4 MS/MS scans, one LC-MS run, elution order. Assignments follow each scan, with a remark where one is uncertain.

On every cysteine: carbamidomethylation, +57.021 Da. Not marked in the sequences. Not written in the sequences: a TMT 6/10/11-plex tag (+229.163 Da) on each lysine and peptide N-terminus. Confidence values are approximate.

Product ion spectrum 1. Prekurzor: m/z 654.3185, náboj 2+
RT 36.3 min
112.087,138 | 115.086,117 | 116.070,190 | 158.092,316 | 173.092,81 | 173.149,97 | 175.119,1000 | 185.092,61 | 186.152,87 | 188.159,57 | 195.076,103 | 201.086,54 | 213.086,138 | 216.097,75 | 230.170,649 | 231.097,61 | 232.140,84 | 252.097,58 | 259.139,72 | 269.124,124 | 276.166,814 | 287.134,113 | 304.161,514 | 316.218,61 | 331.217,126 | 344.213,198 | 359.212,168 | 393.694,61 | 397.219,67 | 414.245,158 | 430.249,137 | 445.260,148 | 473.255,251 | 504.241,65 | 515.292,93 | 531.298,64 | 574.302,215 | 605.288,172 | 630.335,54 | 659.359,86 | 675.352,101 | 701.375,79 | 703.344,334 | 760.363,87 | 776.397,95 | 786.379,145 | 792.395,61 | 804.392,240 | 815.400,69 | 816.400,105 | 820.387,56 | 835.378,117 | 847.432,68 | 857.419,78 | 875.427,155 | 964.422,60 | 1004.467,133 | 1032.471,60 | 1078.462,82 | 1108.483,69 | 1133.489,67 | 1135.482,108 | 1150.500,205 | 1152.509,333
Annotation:
175.119: y1+ +R
304.161: y2+ +E
504.241: y4+ +AE
605.288: y5+ +T
835.378: y7+ +TE
964.422: y8+ +E
344.213: b1+ +N
473.255: b2+ +E
574.302: b3+ +T
703.344: b4+ +E
804.392: b5+ +T
875.427: b6+ +A
1004.467: b7+ +E
158.092: y1-NH3+
287.134: y2-NH3+
786.379: b5-H2O+
857.419: b6-H2O+
316.218: a1+
445.260: a2+
675.352: a4+
776.397: a5+
847.432: a6+
173.092: TA internal
201.086: AE internal
213.086: ET-H2O internal
231.097: ET internal
112.087: immonium R-NH3
230.170: cleaved tag
Hits:
#1 NETETAEER (almost certain, 99%)
Matched intensity: 57%
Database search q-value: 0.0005
Protein: Golgin subfamily B member 1 (GOLGB1, Q14789)
Location: 2696-2704
Precursor neutral mass: 1306.622 Da

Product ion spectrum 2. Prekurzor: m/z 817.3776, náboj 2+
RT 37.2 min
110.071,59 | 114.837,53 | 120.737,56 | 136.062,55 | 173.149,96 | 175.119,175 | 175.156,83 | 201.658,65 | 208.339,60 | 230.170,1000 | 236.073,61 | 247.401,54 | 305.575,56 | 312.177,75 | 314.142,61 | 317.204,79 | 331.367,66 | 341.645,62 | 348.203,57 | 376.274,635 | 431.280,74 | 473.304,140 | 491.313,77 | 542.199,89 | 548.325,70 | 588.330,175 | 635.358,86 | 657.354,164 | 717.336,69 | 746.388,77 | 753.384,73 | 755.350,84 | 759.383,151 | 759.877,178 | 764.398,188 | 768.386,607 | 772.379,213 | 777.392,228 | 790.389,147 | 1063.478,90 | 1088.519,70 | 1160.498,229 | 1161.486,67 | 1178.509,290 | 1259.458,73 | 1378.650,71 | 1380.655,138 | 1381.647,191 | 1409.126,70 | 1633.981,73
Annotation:
376.274: y1+ +K
548.325: y3+ +GD
635.358: y4+ +S
764.398: y5+ +E
317.204: b1+ +S
473.304: b2+ +R
588.330: b3+ +D
746.388: y5-H2O+
1063.478: y8-H3PO4+
657.354: b4-H3PO4+
772.379: b5-H3PO4+
1160.498: b9-H3PO4+
768.386: prec-H3PO4++
230.170: cleaved tag
Hits:
#1 SRDS[Phospho]DESGDK (highly likely, 95%)
Matched intensity: 52%
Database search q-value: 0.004
Protein: Torsin-1A-interacting protein 1 (TOR1AIP1, Q5JTV8)
Location: 239-248
Precursor neutral mass: 1632.741 Da

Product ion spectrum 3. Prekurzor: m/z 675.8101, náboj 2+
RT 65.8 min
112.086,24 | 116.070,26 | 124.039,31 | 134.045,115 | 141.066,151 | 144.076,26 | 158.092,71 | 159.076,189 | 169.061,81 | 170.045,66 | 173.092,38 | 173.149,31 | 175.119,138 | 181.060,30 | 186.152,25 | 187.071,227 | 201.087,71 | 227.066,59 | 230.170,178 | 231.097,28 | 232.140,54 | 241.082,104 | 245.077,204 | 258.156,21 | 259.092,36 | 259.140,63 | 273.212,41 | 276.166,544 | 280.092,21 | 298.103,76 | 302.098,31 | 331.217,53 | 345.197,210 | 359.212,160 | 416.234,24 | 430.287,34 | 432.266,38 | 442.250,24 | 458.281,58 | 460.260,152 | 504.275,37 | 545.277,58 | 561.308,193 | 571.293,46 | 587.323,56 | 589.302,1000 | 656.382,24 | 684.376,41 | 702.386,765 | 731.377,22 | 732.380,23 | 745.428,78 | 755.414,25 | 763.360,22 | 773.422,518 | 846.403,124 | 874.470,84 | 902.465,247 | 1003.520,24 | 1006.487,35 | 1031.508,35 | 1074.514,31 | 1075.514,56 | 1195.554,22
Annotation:
134.045: y1+ +D
359.212: b1+ +E
460.260: b2+ +T
589.302: b3+ +E
702.386: b4+ +L
773.422: b5+ +A
902.465: b6+ +E
1031.508: b7+ +E
245.077: y2-H2O+
302.098: y3-H2O+
442.250: b2-H2O+
571.293: b3-H2O+
684.376: b4-H2O+
755.414: b5-H2O+
331.217: a1+
432.266: a2+
561.308: a3+
745.428: a5+
874.470: a6+
159.076: EG-CO internal
169.061: EG-H2O internal
173.092: AE-CO internal
187.071: EG internal
201.087: AE internal
231.097: TE internal
241.082: EE-H2O internal
259.092: EE internal
230.170: cleaved tag
Hits:
#1 ETELAEEGED (almost certain, 99%)
Matched intensity: 67%
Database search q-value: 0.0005
Protein: Band 4.1-like protein 2 (EPB41L2, O43491)
Location: 996-1005
Precursor neutral mass: 1349.606 Da
Likely co-fragmented peptide: DLEGSDIDTR [z=2] - y1+ 175.119, y2+ 276.166, b2+ 458.281, y4+ 504.275, b3+ 587.323, b5+ 731.377, y7+ 763.360, b6+ 846.403, b8+ 1074.514

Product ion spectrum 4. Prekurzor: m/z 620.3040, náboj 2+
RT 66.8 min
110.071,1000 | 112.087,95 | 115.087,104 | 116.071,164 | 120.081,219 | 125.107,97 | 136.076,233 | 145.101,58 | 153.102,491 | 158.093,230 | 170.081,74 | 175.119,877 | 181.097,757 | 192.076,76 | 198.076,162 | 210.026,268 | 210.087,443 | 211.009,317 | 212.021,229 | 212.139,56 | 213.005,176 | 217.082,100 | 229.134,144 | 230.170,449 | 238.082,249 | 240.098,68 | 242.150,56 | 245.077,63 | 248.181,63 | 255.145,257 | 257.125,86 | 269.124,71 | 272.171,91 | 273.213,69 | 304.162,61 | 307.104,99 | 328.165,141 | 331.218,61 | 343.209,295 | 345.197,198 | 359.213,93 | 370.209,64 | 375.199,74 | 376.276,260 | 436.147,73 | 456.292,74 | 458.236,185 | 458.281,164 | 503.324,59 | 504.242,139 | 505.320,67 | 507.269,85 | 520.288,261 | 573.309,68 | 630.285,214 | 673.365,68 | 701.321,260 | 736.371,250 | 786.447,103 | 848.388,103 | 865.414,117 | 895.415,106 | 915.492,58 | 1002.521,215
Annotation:
175.119: y1+ +R
304.162: y2+ +E
375.199: y3+ +A
504.242: y4+ +E
895.415: y7+ +LYD
345.197: b1+ +D
458.281: b2+ +L
736.371: b4+ +YD
865.414: b5+ +E
158.093: y1-NH3+
112.087: immonium R-NH3
136.076: immonium Y
230.170: cleaved tag
Hits:
#1 DLYDEAER (more likely than not, 80%)
Precursor neutral mass: 1238.593 Da

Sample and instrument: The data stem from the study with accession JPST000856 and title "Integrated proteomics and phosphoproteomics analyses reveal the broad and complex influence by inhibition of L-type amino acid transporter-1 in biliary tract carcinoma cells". The sample was taken from Homo sapiens. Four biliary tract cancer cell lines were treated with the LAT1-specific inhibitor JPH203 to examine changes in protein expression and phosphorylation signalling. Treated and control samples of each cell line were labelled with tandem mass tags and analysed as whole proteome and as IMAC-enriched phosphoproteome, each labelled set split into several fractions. Conditions of this sample: strain: KKU-055; material: biliary tract cancer cells; extract: whole proteome. Cleaved with trypsin. These spectra were measured on Q Exactive.